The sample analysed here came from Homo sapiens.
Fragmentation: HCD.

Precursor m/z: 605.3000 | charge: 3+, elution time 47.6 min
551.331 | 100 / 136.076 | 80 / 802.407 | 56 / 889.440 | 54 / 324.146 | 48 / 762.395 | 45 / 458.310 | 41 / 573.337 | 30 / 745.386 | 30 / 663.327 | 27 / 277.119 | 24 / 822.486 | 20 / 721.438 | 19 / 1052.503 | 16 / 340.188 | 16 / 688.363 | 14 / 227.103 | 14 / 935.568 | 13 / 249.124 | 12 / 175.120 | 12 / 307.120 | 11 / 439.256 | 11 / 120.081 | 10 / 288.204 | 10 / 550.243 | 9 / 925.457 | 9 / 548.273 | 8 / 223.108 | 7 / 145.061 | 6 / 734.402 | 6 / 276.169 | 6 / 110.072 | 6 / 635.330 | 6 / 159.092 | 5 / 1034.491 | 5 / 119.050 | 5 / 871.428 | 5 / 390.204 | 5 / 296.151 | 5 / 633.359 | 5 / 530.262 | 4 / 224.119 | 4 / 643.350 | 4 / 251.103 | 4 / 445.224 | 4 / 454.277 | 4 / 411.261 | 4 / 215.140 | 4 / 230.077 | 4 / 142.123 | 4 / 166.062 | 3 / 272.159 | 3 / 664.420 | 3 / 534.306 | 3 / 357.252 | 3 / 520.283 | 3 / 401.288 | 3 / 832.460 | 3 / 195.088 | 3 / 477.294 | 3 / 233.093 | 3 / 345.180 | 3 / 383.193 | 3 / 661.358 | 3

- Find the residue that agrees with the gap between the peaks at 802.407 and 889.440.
  The gap is 87.033, which matches serine (S), residue mass 87.032.

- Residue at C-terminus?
  Arginine, i.e. R.

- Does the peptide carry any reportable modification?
  Modifications to report: none.

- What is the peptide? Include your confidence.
  WHPEIVYSGGDDGLLR - confident, 99%

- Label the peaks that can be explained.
  H immonium 110.072 | Y immonium 136.076 | SG internal 145.061 | W immonium 159.092 | y1 175.120 | YS-CO internal 223.108 | PE internal 227.103 | GGD internal 230.077 | YS-H2O internal 233.093 | YS internal 251.103 | y2 288.204 | a2 296.151 | b2 324.146 | PEI internal 340.188 | y3 401.288 | PEIV internal 439.256 | y9++ 445.224 | y4 458.310 | b4 550.243 | y5 573.337 | a5 635.330 | b5 663.327 | y6 688.363 | a6 734.402 | y7 745.386 | b6 762.395 | y8 802.407 | y9-H2O 871.428 | y9 889.440 | b7 925.457 | y10-H2O 1034.491 | y10 1052.503

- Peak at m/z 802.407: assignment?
  The identity of the m/z 802.407 peak is y8: the last 8 residues (GGDDGLLR), charge 1+.

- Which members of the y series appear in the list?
  y1, y2, y3, y4, y5, y6, y7, y8, y9 and y10.

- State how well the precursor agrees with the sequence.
  From the calculated m/z, 605.3004, an error of -0.7 ppm follows.

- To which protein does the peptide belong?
  Diphthine methyltransferase (DPH7, Q9BTV6), residues 206 to 221.